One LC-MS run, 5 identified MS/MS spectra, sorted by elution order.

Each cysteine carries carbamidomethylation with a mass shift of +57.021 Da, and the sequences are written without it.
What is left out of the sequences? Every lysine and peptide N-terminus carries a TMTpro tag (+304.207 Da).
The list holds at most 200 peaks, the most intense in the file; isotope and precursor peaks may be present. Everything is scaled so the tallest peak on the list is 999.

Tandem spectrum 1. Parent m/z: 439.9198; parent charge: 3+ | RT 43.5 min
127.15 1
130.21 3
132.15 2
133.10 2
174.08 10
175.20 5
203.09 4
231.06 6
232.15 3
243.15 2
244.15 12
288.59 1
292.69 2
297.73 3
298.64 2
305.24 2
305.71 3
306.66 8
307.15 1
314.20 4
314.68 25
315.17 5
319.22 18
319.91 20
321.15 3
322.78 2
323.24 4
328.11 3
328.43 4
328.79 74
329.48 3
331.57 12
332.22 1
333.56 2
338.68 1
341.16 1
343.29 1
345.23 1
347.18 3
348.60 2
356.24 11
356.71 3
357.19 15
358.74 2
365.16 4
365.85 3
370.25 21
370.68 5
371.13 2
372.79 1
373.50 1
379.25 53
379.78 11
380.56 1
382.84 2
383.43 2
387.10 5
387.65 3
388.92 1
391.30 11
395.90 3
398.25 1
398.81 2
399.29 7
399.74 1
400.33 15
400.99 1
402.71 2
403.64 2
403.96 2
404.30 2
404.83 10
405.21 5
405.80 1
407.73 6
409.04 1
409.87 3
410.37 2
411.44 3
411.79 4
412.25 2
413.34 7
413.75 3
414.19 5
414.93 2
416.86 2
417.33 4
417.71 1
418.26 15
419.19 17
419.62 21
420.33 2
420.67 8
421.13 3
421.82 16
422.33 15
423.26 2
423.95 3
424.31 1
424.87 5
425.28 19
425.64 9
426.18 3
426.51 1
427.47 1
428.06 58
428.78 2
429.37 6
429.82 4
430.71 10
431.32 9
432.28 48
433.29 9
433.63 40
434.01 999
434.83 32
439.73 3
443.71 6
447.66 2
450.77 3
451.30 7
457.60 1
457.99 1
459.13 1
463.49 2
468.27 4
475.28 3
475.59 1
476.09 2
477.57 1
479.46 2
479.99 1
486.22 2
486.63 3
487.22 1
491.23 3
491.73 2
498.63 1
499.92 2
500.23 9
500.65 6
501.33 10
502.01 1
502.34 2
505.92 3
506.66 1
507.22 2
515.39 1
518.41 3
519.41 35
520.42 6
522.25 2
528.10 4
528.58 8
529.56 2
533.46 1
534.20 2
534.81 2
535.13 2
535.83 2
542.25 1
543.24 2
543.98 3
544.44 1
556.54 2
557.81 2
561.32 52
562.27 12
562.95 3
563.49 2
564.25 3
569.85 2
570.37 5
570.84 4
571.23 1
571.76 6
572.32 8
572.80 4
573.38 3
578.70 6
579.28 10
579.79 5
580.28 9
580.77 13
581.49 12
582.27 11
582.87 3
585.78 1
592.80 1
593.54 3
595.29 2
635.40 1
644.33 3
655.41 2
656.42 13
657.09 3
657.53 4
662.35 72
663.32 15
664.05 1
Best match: ITHTEISGR
Certainty: near certain, 99%
Assigned peaks: 434.01 = parent-H2O+++ | 328.79 = b3++ | 662.35 = y6+ | 379.25 = b4++ | 561.32 = y5+ | 432.28 = y4+ | 519.41 = b2+ | 370.25 = b4-H2O++ | 663.32 = y6+ isotope | 562.27 = y5+ isotope | 433.29 = y4+ isotope | 520.42 = b2+ isotope

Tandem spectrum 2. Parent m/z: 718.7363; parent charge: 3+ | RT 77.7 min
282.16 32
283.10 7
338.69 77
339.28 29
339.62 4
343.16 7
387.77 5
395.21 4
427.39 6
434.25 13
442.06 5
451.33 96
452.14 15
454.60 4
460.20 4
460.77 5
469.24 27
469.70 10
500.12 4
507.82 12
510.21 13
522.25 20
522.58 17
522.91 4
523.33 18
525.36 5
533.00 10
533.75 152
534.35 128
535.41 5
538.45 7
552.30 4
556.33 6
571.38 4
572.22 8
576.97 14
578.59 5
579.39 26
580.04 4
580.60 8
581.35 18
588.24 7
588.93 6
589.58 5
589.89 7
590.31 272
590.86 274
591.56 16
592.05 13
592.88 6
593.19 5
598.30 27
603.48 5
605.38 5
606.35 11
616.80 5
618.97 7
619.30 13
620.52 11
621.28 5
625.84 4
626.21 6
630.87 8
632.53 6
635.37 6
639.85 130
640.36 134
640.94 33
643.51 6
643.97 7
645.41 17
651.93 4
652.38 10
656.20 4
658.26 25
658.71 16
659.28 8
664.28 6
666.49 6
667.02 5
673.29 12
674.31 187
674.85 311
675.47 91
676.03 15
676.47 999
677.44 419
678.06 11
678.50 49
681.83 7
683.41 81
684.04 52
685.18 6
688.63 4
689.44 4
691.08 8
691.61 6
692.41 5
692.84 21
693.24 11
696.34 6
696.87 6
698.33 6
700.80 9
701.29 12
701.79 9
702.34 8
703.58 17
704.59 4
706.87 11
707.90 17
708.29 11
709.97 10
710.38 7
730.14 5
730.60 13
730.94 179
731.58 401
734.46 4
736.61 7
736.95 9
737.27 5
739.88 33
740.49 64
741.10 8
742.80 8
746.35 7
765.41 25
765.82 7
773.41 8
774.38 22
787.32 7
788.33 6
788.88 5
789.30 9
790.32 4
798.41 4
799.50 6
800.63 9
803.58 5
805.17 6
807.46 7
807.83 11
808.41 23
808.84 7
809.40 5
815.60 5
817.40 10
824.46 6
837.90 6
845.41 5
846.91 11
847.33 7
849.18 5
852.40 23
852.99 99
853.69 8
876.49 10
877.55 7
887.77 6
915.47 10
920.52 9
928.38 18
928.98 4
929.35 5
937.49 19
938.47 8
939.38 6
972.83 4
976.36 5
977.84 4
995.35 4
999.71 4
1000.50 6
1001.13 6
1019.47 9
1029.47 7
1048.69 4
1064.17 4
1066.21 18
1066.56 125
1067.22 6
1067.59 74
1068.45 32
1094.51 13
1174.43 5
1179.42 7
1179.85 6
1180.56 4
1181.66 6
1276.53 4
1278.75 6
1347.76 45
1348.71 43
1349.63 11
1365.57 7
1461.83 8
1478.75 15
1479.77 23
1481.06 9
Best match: EPNEYEIVSIPGAK
Certainty: near certain, 99%
Assigned peaks: 676.47 = y4+ | 677.44 = y4+ isotope | 590.31 = b7++ | 674.31 = b9-H2O++ | 730.94 = b10-H2O++ | 533.75 = b6++ | 639.85 = b8++ | 1066.56 = b6+ | 451.33 = y1+ | 683.41 = b9++ | 338.69 = y4++ | 1347.76 = b9-H2O+ | 739.88 = b10++ | 579.39 = y3+ | 774.38 = b4+ | 452.14 = y1+ isotope

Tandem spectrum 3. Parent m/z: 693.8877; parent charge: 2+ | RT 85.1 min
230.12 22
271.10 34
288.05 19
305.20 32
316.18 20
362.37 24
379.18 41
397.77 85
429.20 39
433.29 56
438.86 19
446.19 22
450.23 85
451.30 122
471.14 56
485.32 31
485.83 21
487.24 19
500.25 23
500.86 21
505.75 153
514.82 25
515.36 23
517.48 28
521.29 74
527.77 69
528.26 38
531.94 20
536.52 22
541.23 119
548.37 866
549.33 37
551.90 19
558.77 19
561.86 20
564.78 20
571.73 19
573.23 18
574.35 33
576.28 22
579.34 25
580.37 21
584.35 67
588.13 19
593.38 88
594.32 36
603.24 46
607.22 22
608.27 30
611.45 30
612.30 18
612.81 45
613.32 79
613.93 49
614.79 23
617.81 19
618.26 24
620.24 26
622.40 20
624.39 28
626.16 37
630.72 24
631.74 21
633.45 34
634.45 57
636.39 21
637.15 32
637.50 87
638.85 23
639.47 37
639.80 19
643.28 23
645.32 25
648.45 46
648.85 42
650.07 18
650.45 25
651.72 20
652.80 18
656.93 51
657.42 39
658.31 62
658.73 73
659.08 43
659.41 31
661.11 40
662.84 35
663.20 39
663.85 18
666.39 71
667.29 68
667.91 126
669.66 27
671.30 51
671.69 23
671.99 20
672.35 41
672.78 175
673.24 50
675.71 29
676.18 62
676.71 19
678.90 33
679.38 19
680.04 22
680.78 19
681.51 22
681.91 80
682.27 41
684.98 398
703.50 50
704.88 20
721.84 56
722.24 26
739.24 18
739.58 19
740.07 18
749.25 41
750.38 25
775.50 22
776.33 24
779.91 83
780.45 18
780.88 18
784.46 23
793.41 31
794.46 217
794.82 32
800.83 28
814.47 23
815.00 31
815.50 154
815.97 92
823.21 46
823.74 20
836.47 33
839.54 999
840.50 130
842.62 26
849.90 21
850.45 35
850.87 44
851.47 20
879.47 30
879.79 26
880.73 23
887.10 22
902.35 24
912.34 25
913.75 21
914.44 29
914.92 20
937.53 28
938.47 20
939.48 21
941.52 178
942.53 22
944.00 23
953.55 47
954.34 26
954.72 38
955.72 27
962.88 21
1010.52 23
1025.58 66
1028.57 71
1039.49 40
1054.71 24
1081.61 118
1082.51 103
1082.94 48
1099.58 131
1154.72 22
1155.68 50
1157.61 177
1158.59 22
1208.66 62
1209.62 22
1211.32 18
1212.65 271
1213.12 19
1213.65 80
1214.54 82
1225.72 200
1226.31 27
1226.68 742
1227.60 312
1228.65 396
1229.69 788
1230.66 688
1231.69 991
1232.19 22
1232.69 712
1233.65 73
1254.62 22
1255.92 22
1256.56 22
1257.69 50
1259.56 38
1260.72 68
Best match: GADFVFSAIR
Certainty: near certain, 99%
Assigned peaks: 839.54 = y7+ | 548.37 = b3+ | 684.98 = parent-H2O++ | 1212.65 = b9+ | 794.46 = b5+ | 941.52 = b6+ | 1099.58 = b8+ | 840.50 = y7+ isotope | 1081.61 = b8-H2O+ | 593.38 = y5+ | 1028.57 = b7+ | 1025.58 = y9+ | 433.29 = b2+ | 549.33 = b3+ isotope | 594.32 = y5+ isotope | 937.53 = y8-NH3+ | 1010.52 = b7-H2O+ | 942.53 = b6+ isotope | 446.19 = y4+ | 938.47 = y8-NH3+ isotope

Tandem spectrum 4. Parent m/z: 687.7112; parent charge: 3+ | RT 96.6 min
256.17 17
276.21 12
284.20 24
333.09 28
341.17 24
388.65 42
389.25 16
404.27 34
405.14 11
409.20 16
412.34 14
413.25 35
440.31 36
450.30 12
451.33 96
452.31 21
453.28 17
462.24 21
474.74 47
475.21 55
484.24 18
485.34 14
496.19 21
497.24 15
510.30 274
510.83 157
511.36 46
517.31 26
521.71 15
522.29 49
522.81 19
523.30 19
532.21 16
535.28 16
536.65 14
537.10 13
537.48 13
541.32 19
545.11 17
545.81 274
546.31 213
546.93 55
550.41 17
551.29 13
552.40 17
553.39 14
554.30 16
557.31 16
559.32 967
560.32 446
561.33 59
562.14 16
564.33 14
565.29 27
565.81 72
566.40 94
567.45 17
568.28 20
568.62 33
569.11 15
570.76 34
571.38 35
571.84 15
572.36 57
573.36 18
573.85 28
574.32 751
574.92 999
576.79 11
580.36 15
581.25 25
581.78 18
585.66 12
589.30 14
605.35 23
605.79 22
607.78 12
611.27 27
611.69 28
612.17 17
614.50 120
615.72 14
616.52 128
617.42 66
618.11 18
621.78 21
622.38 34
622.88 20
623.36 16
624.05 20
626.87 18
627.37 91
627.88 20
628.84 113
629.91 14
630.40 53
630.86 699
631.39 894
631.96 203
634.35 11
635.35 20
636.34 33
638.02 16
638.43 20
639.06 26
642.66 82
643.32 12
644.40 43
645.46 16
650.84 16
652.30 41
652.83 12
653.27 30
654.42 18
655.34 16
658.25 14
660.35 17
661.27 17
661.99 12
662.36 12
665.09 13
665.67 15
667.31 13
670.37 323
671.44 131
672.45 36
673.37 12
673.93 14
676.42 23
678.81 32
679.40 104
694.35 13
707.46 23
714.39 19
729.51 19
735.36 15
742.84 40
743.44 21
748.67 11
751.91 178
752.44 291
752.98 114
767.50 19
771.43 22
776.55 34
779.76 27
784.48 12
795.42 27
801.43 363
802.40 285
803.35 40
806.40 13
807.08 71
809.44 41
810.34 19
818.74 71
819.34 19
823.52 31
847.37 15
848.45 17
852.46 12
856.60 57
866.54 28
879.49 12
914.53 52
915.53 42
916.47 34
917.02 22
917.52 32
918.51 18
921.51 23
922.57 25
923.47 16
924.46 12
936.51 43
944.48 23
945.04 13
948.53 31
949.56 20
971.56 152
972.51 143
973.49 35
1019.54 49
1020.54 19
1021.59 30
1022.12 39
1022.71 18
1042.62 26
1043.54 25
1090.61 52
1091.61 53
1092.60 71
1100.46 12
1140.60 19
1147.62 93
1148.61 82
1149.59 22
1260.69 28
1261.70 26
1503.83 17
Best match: VLVCGDAAGLLEPWTR
Certainty: near certain, 99%
Assigned peaks: 559.32 = y4+ | 574.32 = b9++ | 630.86 = b10++ | 560.32 = y4+ isotope | 801.43 = y6+ | 670.37 = y5-H2O+ | 510.30 = b7++ | 545.81 = b8++ | 751.91 = b12++ | 971.56 = y8+ | 671.44 = y5-H2O+ isotope | 616.52 = b3+ | 1147.62 = b9+ | 1148.61 = b9+ isotope | 617.42 = b3+ isotope | 914.53 = y7+ | 1090.61 = b8+ | 1019.54 = b7+ | 776.55 = b4+ | 404.27 = b1+ | 948.53 = b6+ | 1260.69 = b10+ | 517.31 = b2+ | 1042.62 = y9+ | 1261.70 = b10+ isotope | 462.24 = y3+ | 949.56 = b6+ isotope | 1020.54 = b7+ isotope | 405.14 = b1+ isotope

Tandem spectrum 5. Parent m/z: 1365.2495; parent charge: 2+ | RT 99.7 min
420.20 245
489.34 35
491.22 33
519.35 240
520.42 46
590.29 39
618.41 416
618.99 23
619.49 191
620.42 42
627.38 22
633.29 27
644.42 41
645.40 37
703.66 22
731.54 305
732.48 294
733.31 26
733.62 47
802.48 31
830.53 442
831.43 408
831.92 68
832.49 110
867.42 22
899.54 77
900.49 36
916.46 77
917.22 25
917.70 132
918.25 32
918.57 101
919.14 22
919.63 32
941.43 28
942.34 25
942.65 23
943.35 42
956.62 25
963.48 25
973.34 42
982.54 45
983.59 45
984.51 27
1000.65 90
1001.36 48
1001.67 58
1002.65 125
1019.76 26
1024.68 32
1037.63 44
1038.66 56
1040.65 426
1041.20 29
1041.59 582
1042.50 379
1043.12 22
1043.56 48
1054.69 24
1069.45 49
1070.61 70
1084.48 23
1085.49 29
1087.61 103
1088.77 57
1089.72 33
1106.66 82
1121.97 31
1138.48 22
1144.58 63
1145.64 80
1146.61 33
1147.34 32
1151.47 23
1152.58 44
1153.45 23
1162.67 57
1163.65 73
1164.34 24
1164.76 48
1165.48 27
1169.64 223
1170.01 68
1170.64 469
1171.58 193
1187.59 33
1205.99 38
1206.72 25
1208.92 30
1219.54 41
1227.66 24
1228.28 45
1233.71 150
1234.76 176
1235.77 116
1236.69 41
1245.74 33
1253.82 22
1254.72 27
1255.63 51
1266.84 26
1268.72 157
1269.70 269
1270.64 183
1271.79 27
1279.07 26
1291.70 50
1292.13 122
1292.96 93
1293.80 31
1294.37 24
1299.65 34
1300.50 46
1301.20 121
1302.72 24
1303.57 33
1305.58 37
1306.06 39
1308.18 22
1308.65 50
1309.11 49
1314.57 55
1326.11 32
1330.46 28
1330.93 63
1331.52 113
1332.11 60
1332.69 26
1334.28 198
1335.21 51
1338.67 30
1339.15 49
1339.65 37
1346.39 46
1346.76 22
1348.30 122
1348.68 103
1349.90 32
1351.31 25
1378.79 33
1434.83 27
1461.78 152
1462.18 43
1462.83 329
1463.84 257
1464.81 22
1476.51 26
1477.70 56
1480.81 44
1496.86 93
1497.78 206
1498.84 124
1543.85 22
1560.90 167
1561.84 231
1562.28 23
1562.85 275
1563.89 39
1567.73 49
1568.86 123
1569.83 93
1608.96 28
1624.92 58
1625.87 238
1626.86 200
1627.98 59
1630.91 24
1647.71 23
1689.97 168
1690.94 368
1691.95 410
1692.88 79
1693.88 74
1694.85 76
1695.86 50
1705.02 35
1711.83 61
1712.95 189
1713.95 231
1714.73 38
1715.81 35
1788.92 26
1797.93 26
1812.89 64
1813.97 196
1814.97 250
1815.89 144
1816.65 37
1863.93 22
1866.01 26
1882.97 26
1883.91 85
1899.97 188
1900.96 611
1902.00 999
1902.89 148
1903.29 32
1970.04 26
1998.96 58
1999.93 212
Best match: DVVIVSTSGAEVVEPIGELLGADR
Certainty: near certain, 99%
Assigned peaks: 830.53 = b5+ or y8+ | 1040.65 = y10+ | 618.41 = b3+ | 731.54 = b4+ | 420.20 = b1+ | 519.35 = b2+ | 1169.64 = y11+ | 1899.97 = y19+ | 1689.97 = b14+ | 1560.90 = b13+ | 1268.72 = y12+ | 1461.78 = b12+ | 1233.71 = b10+ | 917.70 = b6+ | 1087.61 = b8-H2O+ | 1496.86 = y14+ | 1000.65 = b7-H2O+ | 1145.64 = b9-NH3+ | 899.54 = b6-H2O+ | 1812.89 = y18+ | 1711.83 = y17+ | 1624.92 = y16+ | 1088.77 = b8-H2O+ isotope | 1162.67 = b9+ | 520.42 = b2+ isotope | 1152.58 = y11-NH3+ | 644.42 = y6+ | 900.49 = b6-H2O+ isotope | 1146.61 = b9-NH3+ isotope | 1882.97 = y19-NH3+ | 1153.45 = y11-NH3+ isotope | 627.38 = y6-NH3+

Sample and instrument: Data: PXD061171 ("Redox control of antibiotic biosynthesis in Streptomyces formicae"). The sample was sourced from Streptomyces formicae. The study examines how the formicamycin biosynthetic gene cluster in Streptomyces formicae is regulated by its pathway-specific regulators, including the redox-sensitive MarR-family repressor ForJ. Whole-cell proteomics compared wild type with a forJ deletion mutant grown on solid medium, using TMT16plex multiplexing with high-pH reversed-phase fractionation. Sample details: material: whole-cell biomass; medium: SFM agar; time: 5 days growth. Enzyme used for proteolysis: trypsin. The fragmentation method was CID, and the measurements were made on Orbitrap Eclipse. Fragment masses are of low resolution, good to about 0.5 m/z.